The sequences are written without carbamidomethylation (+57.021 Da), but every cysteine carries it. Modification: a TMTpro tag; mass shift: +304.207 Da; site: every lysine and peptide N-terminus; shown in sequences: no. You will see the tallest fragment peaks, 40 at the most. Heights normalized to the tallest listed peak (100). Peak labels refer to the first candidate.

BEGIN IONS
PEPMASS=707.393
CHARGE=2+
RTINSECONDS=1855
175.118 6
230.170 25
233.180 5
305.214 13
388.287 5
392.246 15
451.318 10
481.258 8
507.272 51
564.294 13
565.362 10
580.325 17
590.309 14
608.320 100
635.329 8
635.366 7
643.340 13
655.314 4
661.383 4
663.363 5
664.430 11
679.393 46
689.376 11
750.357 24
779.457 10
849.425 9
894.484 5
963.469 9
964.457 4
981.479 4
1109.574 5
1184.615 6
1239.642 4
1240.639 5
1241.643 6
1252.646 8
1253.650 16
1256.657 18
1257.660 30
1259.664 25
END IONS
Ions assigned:
ion	m/z
b(4)	750.36
b(1)	392.25
cleaved tag	305.21
y(3)	664.43
y(1)	451.32
y(2)	565.36
y(4)	779.46
b(5)	849.43
b(6)	963.47
b(3)	635.33
y(5)	894.48
First choice: SQDDVNK [confident, 99%]
Mods: only the fixed ones; Elemental formula: C47[13C]14H102N12[15N]4O21; Monoisotopic mass: 1412.7757 Da; Explained intensity: 21%; Bonds covered: 6 of 6; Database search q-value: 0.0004; Source protein: Collagen alpha-1(XIV) chain (COL14A1, Q05707); Position in protein: 1146-1152; Species: Homo sapiens

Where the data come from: Organism: Homo sapiens. Proteins were cut into peptides with trypsin. The measurements used Orbitrap Exploris 480 as the mass spectrometer and HCD for fragmentation.